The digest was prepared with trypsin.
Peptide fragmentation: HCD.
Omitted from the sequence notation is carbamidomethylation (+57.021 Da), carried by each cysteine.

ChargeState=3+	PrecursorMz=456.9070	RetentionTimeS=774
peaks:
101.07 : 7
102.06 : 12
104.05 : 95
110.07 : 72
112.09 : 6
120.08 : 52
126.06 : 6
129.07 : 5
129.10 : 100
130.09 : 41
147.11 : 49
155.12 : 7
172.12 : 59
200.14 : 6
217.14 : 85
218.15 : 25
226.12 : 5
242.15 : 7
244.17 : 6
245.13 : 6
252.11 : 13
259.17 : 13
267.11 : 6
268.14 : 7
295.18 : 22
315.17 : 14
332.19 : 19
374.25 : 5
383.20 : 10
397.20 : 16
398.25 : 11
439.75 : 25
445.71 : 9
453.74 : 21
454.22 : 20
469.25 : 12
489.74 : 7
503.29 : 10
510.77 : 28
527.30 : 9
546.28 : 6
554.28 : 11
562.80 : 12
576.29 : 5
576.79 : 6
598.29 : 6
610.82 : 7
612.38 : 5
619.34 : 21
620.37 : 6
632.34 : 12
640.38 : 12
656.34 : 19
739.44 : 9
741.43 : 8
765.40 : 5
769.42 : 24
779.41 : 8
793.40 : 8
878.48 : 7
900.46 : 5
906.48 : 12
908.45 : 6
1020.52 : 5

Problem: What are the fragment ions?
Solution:
147.11,y1
218.15,y2
332.19,y3
469.25,y4
598.29,y5
562.80,y9 2+
619.34,y10 2+
245.13,b2
900.46,b7
576.29,b9 2+
129.10,y1-H2O
130.09,y1-NH3
200.14,y2-H2O
315.17,y3-NH3
554.28,y9-NH3 2+
610.82,y10-NH3 2+
217.14,a2
242.15,int(LQ)
252.11,int(HN)
267.11,int(EH)
398.25,int(LQR)
527.30,int(QRIE)
101.07,immonium Q
102.06,immonium E
104.05,immonium M
110.07,immonium H
112.09,immonium R-NH3
576.79,b9 2+ isotope

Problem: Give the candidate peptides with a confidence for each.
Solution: {"MLQRIEEHNAK": "99%"}

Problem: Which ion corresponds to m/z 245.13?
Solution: Ion b2 is the peak at m/z 245.13: the first 2 residues (ML), charge 1+.

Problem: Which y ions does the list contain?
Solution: y1, y2, y3, y4, y5, y9 and y10.